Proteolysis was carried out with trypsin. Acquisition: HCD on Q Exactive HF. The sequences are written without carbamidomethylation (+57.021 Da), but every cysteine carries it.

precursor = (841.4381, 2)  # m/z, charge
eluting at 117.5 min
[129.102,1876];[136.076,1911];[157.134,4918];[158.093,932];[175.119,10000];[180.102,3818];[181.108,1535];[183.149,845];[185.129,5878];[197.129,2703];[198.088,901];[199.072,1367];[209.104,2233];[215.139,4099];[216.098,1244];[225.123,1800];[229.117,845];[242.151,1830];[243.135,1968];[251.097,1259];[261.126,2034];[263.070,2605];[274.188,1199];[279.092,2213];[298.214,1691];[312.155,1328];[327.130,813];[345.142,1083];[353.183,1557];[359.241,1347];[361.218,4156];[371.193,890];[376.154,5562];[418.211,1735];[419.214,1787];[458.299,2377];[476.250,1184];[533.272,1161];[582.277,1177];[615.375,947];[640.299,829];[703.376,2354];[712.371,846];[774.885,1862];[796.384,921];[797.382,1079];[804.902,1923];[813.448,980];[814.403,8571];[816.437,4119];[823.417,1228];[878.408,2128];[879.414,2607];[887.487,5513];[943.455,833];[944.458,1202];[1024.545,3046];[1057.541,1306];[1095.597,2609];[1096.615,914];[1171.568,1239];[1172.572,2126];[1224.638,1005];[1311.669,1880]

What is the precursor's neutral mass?
Multiplying (m/z − 1.00728) by 2 gives a neutral mass of 1680.862 Da.

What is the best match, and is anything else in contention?
ELQSEAHALSQELAR [very high, 99%]

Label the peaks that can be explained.
158.093 = y1-NH3 | 175.119 = y1 | 215.139 = a2 | 225.123 = b2-H2O | 243.135 = b2 | 327.130 = internal QSE-H2O | 345.142 = internal QSE | 353.183 = b3-H2O | 359.241 = y3 | 371.193 = b3 | 640.299 = b6-H2O | 703.376 = y6 | 1024.545 = y9 | 1095.597 = y10 | 1224.638 = y11 | 1311.669 = y12

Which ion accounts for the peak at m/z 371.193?
The peak at m/z 371.193 belongs to b3, i.e. the first 3 residues (ELQ), charge 1+.

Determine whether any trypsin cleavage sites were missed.
Missed cleavages: none.

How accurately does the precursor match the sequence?
Expected m/z 841.4288; deviation +11.0 ppm.

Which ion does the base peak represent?
The peak at m/z 175.119 is the ion y1, which here means the last residue (R), charge 1+.